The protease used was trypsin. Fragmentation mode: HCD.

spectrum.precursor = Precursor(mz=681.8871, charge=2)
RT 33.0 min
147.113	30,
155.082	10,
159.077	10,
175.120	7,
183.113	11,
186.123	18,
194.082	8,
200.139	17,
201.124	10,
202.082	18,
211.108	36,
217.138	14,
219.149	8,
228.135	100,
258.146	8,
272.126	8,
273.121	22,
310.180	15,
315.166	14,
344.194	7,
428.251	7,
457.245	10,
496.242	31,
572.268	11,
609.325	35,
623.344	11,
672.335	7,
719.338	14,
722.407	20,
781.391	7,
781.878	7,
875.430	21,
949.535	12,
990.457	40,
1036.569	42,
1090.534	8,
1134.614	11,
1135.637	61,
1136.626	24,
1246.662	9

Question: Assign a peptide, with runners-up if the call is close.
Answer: VQVSNLILGYEK
Match probability: 99%

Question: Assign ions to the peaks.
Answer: {"y_1": 147.113, "y_4": 496.242, "y_5": 609.325, "y_6": 722.407, "y_8": 949.535, "y_9": 1036.569, "y_10": 1135.637, "b_2": 228.135, "y_2-H2O": 258.146, "y_11-NH3": 1246.662, "b_2-NH3": 211.108, "b_3-NH3": 310.180, "a_2": 200.139, "internal SN": 202.082, "internal QVS": 315.166, "internal SNLI": 428.251}

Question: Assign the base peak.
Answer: Peak at m/z 228.135, assigned b_2: the first 2 residues (VQ), charge 1+.

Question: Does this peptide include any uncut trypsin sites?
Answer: Missed sites: 0.

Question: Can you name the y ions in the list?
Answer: y1, y4, y5, y6, y8, y9 and y10.

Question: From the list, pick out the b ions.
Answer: b2.